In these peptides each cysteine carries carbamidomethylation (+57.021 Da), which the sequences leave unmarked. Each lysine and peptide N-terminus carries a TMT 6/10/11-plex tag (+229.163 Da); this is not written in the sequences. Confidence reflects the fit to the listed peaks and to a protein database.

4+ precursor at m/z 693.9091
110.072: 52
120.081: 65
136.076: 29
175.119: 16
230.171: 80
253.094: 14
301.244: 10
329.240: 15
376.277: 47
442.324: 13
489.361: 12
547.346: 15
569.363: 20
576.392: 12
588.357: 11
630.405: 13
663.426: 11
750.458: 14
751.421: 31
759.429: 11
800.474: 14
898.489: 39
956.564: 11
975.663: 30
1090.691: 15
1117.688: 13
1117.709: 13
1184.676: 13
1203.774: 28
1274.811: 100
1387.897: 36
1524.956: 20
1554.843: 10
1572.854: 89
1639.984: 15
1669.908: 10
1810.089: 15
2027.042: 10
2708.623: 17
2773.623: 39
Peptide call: VISTM[+15.9949]SVGIDHLALDEIKK
Match probability: 98%
Also possible: none in contention
Modified residues: oxidation on M5
Theoretical neutral mass: 2771.6075 Da
Explained intensity: 54%
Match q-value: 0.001
Protein: Glyoxylate reductase/hydroxypyruvate reductase (GRHPR, Q9UBQ7)
Position in protein: 77-95
Residues the ladder does not order: S3-T4, M5-V7, G8-I9, E16-K18
Peaks accounted for: 376.28: y_1 | 975.66: y_4 | 1090.69: y_5 | 1203.77: y_6 | 1274.81: y_7 | 1387.90: y_8 | 1524.96: y_9 | 1639.98: y_10 | 1810.09: y_12 | 329.24: b_1 | 442.32: b_2 | 630.41: b_4 | 759.43: b_5-H2O | 800.47: b_6-CH4SO | 956.56: b_8-CH4SO | 1184.68: b_10-CH4SO | 301.24: a_1 | 253.09: internal DH | 110.07: immonium H | 230.17: tag ion

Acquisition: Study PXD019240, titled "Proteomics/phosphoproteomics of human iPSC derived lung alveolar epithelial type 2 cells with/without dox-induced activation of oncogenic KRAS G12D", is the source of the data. Species of origin: Homo sapiens. Sample conditions: strain: iPSC line with NKX2-1 GFP and SFTPC tdTomato reporters; material: iPSC-derived alveolar epithelial type 2 cells; genotype: doxycycline-inducible KRAS G12D in AAVS1; extract: whole proteome; tmt mix: doxycycline vs vehicle. Peptides were generated by digestion with trypsin. Acquired on Q Exactive HF-X. The peak lists were processed by MaxQuant, which moves fragments of known charge to their 1+ m/z.